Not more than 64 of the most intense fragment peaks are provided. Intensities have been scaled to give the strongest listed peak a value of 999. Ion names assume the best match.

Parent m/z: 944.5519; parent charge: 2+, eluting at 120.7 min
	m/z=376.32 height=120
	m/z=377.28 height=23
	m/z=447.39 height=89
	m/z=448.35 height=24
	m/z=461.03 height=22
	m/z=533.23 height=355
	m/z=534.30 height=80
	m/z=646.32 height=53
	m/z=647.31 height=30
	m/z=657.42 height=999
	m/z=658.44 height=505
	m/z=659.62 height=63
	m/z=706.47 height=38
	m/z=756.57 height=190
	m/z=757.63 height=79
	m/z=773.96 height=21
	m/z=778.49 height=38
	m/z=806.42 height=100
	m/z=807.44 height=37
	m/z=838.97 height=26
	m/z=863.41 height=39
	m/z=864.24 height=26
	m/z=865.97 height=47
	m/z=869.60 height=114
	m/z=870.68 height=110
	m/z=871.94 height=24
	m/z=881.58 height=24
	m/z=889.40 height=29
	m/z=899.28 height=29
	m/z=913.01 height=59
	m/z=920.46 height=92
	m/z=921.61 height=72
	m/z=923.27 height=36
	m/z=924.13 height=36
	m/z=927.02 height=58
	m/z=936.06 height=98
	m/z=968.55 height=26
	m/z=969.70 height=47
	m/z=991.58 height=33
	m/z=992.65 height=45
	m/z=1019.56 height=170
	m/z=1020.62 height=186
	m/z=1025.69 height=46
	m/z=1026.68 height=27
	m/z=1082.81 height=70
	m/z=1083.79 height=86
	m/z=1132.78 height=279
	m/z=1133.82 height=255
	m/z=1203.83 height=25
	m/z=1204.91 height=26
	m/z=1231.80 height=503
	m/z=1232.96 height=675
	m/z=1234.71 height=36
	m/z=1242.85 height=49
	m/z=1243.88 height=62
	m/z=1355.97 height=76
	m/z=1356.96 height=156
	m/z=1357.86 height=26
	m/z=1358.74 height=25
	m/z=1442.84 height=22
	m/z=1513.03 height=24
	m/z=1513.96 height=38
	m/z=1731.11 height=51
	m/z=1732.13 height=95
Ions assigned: 376.32 y1, 447.39 y2, 657.42 y4, 756.57 y5, 869.60 y6, 1025.69 y8, 1082.81 y9, 1242.85 y10, 1355.97 y11, 533.23 b3, 646.32 b4, 806.42 b5, 863.41 b6, 920.46 b7, 1019.56 b8, 1132.78 b9, 1231.80 b10, 778.49 a5, 991.58 a8, 377.28 y1 M+1, 448.35 y2 M+1, 534.30 b3 M+1, 658.44 y4 M+1, 757.63 y5 M+1, 807.44 b5 M+1, 864.24 b6 M+1, 1026.68 y8 M+1
What it could be:
1. (+229.16)-STDLC(+57.02)GGVLVPLAK(+229.16): confident
Modified residues: a TMT 6/10/11-plex tag on the N-terminus, carbamidomethylation on C5 and a TMT 6/10/11-plex tag on K14
Molecular formula: C78[13C]8H148N18[15N]2O24S
Precursor error: -0.7 ppm
Matched intensity: 61%
Bonds covered: 10 of 13
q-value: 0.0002
Source protein: Guanylate-binding protein 2 (PAPYR_4649, A0ABQ8ULM7)
Position in protein: 431-444
Organism: Paratrimastix pyriformis
Observed mass: 1887.089 Da
Order not shown by the fragments: S1-D3, P11-L12

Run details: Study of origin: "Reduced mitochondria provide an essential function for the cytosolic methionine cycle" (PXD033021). The analysed material came from Paratrimastix pyriformis. The digesting enzyme was trypsin. Instrument: Orbitrap Fusion, CID. The fragment scans are low resolution (about ±0.5 m/z).